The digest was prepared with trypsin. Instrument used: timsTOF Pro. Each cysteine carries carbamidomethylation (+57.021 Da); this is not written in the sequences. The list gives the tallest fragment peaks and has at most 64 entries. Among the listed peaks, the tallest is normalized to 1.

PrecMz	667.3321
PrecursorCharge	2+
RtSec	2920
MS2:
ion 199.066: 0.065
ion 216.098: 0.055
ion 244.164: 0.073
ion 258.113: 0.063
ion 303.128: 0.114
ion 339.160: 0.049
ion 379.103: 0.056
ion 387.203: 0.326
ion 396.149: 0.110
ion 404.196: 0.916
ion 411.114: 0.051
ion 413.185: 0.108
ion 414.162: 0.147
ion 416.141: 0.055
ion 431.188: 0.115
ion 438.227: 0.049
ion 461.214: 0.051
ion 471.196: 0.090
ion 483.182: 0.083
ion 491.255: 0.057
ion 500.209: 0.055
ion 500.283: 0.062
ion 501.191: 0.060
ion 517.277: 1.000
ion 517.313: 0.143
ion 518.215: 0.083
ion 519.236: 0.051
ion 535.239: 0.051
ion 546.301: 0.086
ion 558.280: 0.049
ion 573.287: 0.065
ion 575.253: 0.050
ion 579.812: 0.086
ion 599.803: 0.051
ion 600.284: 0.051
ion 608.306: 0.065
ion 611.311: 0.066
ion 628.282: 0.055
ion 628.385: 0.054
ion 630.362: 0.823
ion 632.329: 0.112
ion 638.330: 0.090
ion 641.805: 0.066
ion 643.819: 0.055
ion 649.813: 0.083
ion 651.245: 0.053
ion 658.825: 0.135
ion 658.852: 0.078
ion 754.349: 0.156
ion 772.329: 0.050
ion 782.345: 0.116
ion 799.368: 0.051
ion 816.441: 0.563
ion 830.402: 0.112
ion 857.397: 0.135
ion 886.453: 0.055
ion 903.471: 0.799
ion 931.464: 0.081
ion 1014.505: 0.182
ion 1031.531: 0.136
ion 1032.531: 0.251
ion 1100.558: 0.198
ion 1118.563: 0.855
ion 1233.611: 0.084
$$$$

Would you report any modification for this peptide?
No modifications to list.

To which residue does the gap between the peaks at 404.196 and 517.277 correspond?
Difference 113.081, in line with leucine or isoleucine (L/I) (residue mass 113.084).

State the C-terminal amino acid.
Lysine (K).

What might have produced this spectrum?
TNSQSWLLCPK, very strong

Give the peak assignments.
244.164 y2 | 404.196 y3 | 517.277 y4 | 630.362 y5 | 816.441 y6 | 903.471 y7 | 1031.531 y8 | 1118.563 y9 | 216.098 b2 | 303.128 b3 | 431.188 b4 | 518.215 b5 | 886.453 y7-NH3 | 1014.505 y8-NH3 | 1100.558 y9-H2O | 414.162 b4-NH3 | 500.209 b5-H2O | 501.191 b5-NH3 | 799.368 b7-H2O | 658.825 p-NH3++ | 387.203 int SWL | 500.283 int SWLL | 573.287 int WLLC

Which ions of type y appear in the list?
y2, y3, y4, y5, y6, y7, y8 and y9.

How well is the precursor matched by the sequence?
Using the theoretical m/z of 667.3321, one obtains an error of 0.0 ppm.